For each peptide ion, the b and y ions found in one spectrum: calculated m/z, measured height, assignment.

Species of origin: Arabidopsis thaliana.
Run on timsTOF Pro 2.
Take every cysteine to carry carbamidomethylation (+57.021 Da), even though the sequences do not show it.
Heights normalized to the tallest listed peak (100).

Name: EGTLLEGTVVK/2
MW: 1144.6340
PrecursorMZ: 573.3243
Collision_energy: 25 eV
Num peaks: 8
503.319 98 y5
514.287 53 b5
632.361 63 y6
643.330 90 b6
700.351 100 b7
745.445 55 y7
858.529 52 y8
1016.599 41 y10

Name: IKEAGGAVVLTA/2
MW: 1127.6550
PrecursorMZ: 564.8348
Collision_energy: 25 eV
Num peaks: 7
371.229 59 b3
442.266 55 b4
627.346 73 b7
726.414 79 b8
825.483 71 b9
887.483 78 y10
938.567 100 b10

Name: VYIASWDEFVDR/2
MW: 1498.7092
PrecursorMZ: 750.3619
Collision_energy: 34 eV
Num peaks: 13
263.139 69 b2
376.223 56 b3
447.260 83 b4
534.292 66 b5
536.283 51 y4
665.325 69 y5
720.372 40 b6
780.352 51 y6
835.398 86 b7
966.432 100 y7
1053.464 26 y8
1124.501 73 y9
1237.585 41 y10

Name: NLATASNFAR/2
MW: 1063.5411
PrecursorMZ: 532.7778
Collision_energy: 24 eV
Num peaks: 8
228.134 86 b2
299.171 82 b3
507.267 64 y4
594.299 47 y5
665.337 100 y6
766.384 93 y7
819.400 46 b8
837.421 93 y8

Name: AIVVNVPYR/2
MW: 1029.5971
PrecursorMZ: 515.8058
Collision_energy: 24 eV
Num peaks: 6
435.235 100 y3
497.308 71 b5
648.346 99 y5
747.415 92 y6
846.483 35 y7
856.493 45 b8

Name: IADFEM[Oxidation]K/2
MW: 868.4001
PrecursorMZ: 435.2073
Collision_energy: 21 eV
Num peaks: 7
294.148 17 y2
300.155 18 b3
423.191 29 y3
570.259 32 y4
576.266 23 b5
685.286 43 y5
756.323 100 y6

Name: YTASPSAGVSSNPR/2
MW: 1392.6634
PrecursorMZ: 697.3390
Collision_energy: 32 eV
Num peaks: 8
423.187 100 b4
678.309 55 b7
716.369 56 y7
787.406 69 y8
874.438 50 y9
971.490 33 y10
1058.522 47 y11
1129.560 29 y12

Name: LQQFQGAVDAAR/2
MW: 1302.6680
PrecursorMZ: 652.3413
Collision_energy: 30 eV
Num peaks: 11
242.150 83 b2
317.193 44 y3
370.208 77 b3
517.277 34 b4
531.289 75 y5
602.326 66 y6
645.336 82 b5
659.347 100 y7
787.406 29 y8
934.474 34 y9
1062.533 49 y10

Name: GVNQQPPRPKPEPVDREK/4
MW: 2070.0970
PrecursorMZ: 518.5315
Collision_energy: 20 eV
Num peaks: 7
485.254 89 y8(2+)
547.283 79 y4
624.310 100 b6
772.931 71 y13(2+)
836.960 77 y14(2+)
872.447 62 y7
969.500 59 y8

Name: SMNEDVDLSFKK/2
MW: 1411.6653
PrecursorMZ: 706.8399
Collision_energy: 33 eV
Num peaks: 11
275.208 69 y2
422.276 100 y3
462.165 67 b4
509.308 58 y4
577.192 83 b5
737.419 66 y6
791.288 32 b7
836.488 52 y7
951.515 37 y8
1080.557 31 y9
1194.600 89 y10

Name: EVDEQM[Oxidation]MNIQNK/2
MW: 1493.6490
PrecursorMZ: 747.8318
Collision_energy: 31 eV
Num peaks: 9
261.156 100 y2
601.246 94 b5
616.341 58 y5
747.382 65 y6
879.322 47 b7
894.417 26 y7
1022.476 13 y8
1106.449 12 b9
1151.518 48 y9

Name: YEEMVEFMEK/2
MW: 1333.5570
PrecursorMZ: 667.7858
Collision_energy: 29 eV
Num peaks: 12
276.155 72 y2
293.113 77 b2
422.156 57 b3
553.196 80 b4
554.264 80 y4
683.307 100 y5
781.307 48 b6
782.375 100 y6
913.416 27 y7
928.376 70 b7
1042.458 74 y8
1171.501 48 y9

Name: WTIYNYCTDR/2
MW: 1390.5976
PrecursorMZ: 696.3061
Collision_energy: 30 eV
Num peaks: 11
288.134 63 b2
290.146 72 y2
391.194 100 y3
551.224 63 y4
564.282 25 b4
678.325 36 b5
714.288 49 y5
828.331 47 y6
991.394 87 y7
1104.478 25 y8
1205.526 27 y9